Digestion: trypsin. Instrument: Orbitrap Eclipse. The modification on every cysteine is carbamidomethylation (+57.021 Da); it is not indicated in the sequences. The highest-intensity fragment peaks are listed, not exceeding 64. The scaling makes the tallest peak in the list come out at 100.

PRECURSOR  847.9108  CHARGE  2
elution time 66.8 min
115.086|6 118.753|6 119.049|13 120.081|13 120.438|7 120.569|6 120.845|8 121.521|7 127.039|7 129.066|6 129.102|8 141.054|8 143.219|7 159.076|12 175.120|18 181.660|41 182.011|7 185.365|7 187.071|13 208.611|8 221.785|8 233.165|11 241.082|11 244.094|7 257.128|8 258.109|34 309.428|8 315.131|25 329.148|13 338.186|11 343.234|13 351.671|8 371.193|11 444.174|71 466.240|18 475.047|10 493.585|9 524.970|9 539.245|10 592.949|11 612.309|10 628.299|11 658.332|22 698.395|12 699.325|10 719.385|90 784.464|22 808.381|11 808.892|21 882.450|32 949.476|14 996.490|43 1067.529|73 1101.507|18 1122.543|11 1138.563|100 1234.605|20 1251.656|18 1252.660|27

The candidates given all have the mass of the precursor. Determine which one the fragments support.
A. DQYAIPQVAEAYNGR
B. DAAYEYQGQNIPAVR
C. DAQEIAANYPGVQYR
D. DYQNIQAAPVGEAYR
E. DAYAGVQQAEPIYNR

C, i.e. DAQEIAANYPGVQYR.

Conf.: 99%
Peak identities: y10+ at 1138.56 | y6+ at 719.39 | y9+ at 1067.53 | b4+ at 444.17 | y8+ at 996.49 | internal QE at 258.11 | y7+ at 882.45 | y11+ isotope at 1252.66 | b3+ at 315.13 | y11-NH3+ at 1234.61 | y1+ at 175.12 | y11+ at 1251.66 | y3+ at 466.24 | internal AQE at 329.15 | b2+ at 187.07 | a2+ at 159.08 | b6+ at 628.30 | internal QEI at 371.19 | y2+ at 338.19 | b5-H2O+ at 539.25 | b7+ at 699.33